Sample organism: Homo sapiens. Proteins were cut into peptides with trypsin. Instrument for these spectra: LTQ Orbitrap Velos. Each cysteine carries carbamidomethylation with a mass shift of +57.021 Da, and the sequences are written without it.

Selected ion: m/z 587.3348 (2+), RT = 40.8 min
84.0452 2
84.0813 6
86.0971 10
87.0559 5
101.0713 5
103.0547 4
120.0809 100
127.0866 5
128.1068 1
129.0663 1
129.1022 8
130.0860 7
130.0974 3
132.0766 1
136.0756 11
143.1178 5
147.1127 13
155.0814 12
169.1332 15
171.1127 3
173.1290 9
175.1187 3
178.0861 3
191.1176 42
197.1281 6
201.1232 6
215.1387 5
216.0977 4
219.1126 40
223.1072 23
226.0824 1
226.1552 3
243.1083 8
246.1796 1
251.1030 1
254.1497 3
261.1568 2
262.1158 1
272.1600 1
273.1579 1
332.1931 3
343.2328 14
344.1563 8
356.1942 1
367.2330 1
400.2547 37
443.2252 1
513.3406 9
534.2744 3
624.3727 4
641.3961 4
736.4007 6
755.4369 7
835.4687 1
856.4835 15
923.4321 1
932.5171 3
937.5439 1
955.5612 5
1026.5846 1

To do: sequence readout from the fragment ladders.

The precursor at m/z 587.3348 with charge 2+ has a neutral mass of 1172.655 Da.

Starting from water plus a proton (19.018), the y series reads from the C-terminus:
y1 147.1127: +128.0949 = K
y2 246.1796: +99.0669 = V
y3 343.2328: +97.0532 = P
y4 400.2547: +57.0219 = G
y5 513.3406: +113.0859 = L/I
y6 641.3961: +128.0555 = Q
y7 755.4369: +114.0408 = N
y8 856.4835: +101.0466 = T
y9 955.5612: +99.0777 = V
y10 1026.5846: +71.0234 = A
Going from the last y ion to the whole peptide (MH+): 147.08 = F

The sequence assigned to this spectrum is FAVTNQIGPVK, and its computed mass is 1172.655 Da. Telling L from I takes more than these masses.

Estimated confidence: very strong
Peak assignments:
147.1127	y1+
246.1796	y2+
343.2328	y3+
400.2547	y4+
513.3406	y5+
641.3961	y6+
755.4369	y7+
856.4835	y8+
955.5612	y9+
1026.5846	y10+
219.1126	b2+
129.1022	y1-H2O+
130.0860	y1-NH3+
624.3727	y6-NH3+
937.5439	y9-H2O+
191.1176	a2+
127.0866	GP-CO internal
143.1178	AV-CO internal
155.0814	GP internal
169.1332	PV-CO internal
171.1127	AV internal
173.1290	VT-CO internal
197.1281	PV internal
201.1232	VT internal
216.0977	TN internal
243.1083	NQ internal
254.1497	GPV internal
272.1600	AVT internal
344.1563	TNQ internal
356.1942	NQI internal
367.2330	IGPV internal
443.2252	VTNQ internal
84.0452	immonium Q-NH3
84.0813	immonium K-NH3
86.0971	immonium L/I
87.0559	immonium N
101.0713	immonium Q
120.0809	immonium F